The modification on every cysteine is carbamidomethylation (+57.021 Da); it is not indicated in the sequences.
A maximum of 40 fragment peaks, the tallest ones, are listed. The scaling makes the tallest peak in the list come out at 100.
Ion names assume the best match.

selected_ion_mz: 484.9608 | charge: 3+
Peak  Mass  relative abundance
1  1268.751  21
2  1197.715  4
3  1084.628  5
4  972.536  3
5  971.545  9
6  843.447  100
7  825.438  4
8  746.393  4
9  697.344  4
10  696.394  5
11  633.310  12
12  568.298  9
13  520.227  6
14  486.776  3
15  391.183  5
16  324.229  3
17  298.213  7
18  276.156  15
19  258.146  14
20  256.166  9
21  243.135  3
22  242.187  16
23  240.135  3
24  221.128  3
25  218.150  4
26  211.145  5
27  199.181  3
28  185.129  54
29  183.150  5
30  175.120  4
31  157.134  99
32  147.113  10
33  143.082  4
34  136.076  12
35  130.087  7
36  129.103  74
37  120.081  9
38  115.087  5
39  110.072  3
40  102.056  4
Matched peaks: y1 +K 147.113 | y2 +E 276.156 | y3 +D 391.183 | y4 +E 520.227 | y5 +L 633.310 | y6 +I 746.393 | y7 +P 843.447 | y8 +K 971.545 | y9 +L 1084.628 | y10 +L 1197.715 | y11 +A 1268.751 | b2 +AL 185.129 | b3 +A 256.166 | y1-H2O 129.103 | y1-NH3 130.087 | y2-H2O 258.146 | y7-H2O 825.438 | a2 157.134 | int PI-CO 183.150 | int PI 211.145 | int LK 242.187 | int LE 243.135 | int LAL 298.213 | int PIL 324.229 | int PILED 568.298 | int PILEDE 697.344 | immonium E 102.056
Best candidate: ALALLKPILEDEK
Estimated probability: 99%
Next best: -
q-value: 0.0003
Protein's organism: Enterobacter cloacae
Neutral mass: 1451.861 Da
Stretches of unproven order: A1-L2

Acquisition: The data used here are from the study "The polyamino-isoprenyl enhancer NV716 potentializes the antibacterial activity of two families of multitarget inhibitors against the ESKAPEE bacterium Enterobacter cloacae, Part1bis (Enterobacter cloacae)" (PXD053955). Derived from Enterobacter cloacae. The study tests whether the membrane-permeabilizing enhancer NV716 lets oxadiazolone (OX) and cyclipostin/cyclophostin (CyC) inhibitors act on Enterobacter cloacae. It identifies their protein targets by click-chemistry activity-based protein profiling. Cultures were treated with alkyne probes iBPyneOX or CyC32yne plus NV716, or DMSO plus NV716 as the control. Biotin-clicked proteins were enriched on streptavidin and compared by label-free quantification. Sample conditions: strain: ATCC 23355; material: cell lysate; extract: streptavidin enrichment of click-labelled proteins. Proteins were proteolysed with trypsin. The instrument was Q Exactive Plus. Charge deconvolution was applied to those fragments whose charge was readable.